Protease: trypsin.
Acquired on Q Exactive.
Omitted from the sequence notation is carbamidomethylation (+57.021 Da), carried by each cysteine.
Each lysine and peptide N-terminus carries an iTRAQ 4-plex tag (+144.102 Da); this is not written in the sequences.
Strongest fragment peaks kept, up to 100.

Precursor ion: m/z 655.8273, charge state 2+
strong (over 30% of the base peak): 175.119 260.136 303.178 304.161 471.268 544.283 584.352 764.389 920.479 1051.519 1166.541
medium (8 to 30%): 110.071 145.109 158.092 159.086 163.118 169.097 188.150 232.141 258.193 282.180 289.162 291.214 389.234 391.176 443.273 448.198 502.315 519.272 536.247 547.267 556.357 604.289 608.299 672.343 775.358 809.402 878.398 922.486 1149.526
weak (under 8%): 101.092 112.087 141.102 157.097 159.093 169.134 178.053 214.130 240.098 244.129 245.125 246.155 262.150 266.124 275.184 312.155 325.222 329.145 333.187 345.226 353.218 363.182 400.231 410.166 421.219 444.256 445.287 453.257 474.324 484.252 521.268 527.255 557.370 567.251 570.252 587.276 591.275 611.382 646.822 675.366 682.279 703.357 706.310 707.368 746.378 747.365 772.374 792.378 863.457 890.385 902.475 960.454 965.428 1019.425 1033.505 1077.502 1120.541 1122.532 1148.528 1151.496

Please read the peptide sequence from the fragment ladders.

The uncharged mass of the precursor at m/z 655.8273 (2+) is 1309.640 Da.

y ions, from the C-terminus, starting at water plus a proton (19.018):
y1 175.119: +156.101 = R
y2 262.150: +87.031 = S
y3 333.187: +71.037 = A
y5 521.268: +188.081 = a mass that would fit G + M, or S + T
y6 608.299: +87.031 = S
y7 707.368: +99.069 = V
y8 764.389: +57.021 = G
y9 863.457: +99.068 = V
y10 920.479: +57.022 = G
y11 1051.519: +131.040 = M
Final y -> MH+: 259.13 = possibly D, after taking off the terminal +144.10

b-ion ladder, read starting at the N-terminus, from a single proton (1.007):
b1 260.136: +259.129 = possibly D, after taking off the terminal +144.10
b2 391.176: +131.040 = M
b3 448.198: +57.022 = G
b4 547.267: +99.069 = V
b5 604.289: +57.022 = G
b6 703.357: +99.068 = V

These singly charged ions give only part of the sequence: [259.129]MGVGVS[188.081]ASR.

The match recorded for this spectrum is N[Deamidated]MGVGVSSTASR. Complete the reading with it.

259.129 = [iTRAQ4plex]-N[Deamidated] (calculated 259.129)
188.081 = ST (calculated 188.080)
Whole peptide: calculated 1309.642 Da, measured 1309.640.

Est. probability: 99%
Assigned peaks:
| m/z | ion |
|---|---|
| 1051.519 | y11 |
| 175.119 | y1 |
| 260.136 | b1 |
| 764.389 | y8 |
| 920.479 | y10 |
| 145.109 | cleaved tag |
| 448.198 | b3 |
| 604.289 | b5 |
| 232.141 | a1 |
| 158.092 | y1-NH3 |
| 519.272 | a4 |
| 608.299 | y6 |
| 391.176 | b2 |
| 547.267 | b4 |
| 863.457 | y9 |
| 245.125 | y2-NH3 |
| 703.357 | b6 |
| 1033.505 | y11-H2O |
| 707.368 | y7 |
| 521.268 | y5 |
| 675.366 | a6 |
| 772.374 | b7-H2O |
| 747.365 | y8-NH3 |
| 363.182 | a2 |
| 112.087 | imm(R-NH3) |
| 591.275 | y6-NH3 |
| 646.822 | precursor-H2O^2 |
| 333.187 | y3 |
| 244.129 | internal GVS |
| 746.378 | y8-H2O |
| 262.150 | y2 |
| 960.454 | b9-H2O |
| 902.475 | y10-H2O |